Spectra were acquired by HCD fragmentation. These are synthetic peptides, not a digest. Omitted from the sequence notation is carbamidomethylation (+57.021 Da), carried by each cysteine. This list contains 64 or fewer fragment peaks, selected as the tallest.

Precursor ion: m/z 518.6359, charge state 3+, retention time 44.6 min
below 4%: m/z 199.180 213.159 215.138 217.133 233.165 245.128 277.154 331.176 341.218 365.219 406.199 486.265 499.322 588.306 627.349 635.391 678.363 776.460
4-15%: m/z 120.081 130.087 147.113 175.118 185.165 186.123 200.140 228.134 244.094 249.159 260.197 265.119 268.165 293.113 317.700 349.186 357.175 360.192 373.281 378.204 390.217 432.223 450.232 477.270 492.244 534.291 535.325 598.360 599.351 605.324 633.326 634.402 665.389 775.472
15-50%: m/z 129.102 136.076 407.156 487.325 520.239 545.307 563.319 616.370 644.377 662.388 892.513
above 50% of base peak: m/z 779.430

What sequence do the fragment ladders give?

Precursor at m/z 518.6359 and 3+, hence neutral mass 1552.886 Da.

y ions, from the C-terminus, starting at water plus a proton (19.018):
y1 147.113: +128.095 = K
y2 260.197: +113.084 = L/I
y3 373.281: +113.084 = L/I
y4 487.325: +114.044 = N
y5 616.370: +129.045 = E
y6 779.430: +163.060 = Y
y7 892.513: +113.083 = L/I
From the last y ion up to MH+: 661.38 = residues not identified by this step

With a proton (1.007) as the starting point, the b ladder from the N-terminus reads:
b2 186.123: +185.116 = maybe G + K; order not shown
b3 349.186: +163.063 = Y
b4 450.232: +101.046 = T
b5 563.319: +113.087 = L/I
b6 662.388: +99.069 = V
b7 775.472: +113.084 = L/I

Partial sequence: <gap 185.116>YTLVLYENLLK. L = Leu or Ile.

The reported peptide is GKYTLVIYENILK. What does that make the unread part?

GK weighs 185.116, for the gap of 185.116.
Total: 1552.886 Da calculated, 1552.886 Da from the precursor.

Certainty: almost certain
Assigned peaks: 779.430 [y6]; 662.388 [b6]; 136.076 [Y immonium]; 563.319 [b5]; 616.370 [y5]; 892.513 [y7]; 407.156 [internal YEN]; 487.325 [y4]; 129.102 [y1-H2O]; 520.239 [internal IYEN]; 644.377 [b6-H2O]; 545.307 [b5-H2O]; 260.197 [y2]; 147.113 [y1]; 360.192 [internal YTL-H2O]; 249.159 [internal IY-CO]; 775.472 [b7]; 357.175 [internal ENI]; 293.113 [internal YE]; 265.119 [internal YT]; 185.165 [internal LV-CO]; 186.123 [b2]; 450.232 [b4]; 390.217 [y6^2]; 477.270 [internal YTLV]; 244.094 [internal EN]; 535.325 [a5]; 130.087 [y1-NH3]; 598.360 [y5-H2O]; 373.281 [y3]; 378.204 [internal YTL]; 228.134 [internal NI]; 534.291 [b9^2]; 200.140 [internal NI-CO]; 432.223 [b4-H2O]; 349.186 [b3]; 341.218 [internal NIL]; 277.154 [internal IY]; 331.176 [b3-H2O]; 406.199 [internal IYE]; 213.159 [internal LV]; 215.138 [internal TL]